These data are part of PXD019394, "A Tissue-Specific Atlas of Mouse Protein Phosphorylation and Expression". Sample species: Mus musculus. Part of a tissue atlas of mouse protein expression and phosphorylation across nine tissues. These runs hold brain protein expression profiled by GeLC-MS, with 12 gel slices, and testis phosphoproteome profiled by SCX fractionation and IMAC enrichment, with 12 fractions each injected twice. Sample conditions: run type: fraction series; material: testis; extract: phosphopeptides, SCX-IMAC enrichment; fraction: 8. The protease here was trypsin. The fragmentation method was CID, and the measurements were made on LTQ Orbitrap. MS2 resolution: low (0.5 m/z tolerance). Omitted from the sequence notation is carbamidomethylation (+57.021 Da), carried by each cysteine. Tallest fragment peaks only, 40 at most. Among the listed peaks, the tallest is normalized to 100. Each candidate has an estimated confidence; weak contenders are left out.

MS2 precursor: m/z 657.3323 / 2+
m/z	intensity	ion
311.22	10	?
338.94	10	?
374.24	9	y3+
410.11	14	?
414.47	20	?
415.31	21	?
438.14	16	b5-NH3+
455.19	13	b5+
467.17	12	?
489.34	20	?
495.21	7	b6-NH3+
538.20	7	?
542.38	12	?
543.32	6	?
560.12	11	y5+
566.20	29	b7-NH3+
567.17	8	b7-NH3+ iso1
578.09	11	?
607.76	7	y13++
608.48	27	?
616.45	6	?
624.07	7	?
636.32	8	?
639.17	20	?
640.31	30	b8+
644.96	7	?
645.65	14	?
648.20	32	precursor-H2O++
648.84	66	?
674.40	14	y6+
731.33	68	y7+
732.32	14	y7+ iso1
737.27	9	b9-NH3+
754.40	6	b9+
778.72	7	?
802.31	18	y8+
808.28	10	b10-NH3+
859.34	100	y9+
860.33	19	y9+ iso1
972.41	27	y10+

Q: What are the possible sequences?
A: VGNALGAGNADQAR (prob. 99%)

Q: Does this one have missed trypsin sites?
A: Missed sites: 0.

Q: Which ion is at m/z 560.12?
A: mz=560.12; ion=y5+; description=the last 5 residues (ADQAR), charge 1+

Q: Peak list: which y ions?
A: y3, y5, y6, y7, y8, y9, y10 and y13.